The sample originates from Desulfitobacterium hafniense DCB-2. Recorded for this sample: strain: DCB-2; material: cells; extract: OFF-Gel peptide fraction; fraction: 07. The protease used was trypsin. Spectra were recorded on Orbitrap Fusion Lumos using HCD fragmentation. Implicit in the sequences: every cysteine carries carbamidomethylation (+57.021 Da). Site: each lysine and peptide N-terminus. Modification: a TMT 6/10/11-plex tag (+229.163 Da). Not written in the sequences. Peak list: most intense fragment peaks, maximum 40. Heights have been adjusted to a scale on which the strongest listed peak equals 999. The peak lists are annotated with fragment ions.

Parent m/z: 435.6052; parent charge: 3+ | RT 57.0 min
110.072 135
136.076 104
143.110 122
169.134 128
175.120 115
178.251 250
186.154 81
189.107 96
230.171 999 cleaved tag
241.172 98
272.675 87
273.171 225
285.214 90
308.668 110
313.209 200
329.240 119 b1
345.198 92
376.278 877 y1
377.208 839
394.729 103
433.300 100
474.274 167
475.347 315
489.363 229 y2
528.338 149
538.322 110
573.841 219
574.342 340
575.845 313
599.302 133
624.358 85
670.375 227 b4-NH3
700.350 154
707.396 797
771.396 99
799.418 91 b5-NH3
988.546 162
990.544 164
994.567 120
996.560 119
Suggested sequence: VSRDELK
Certainty: likely
Alternative assignments: none in contention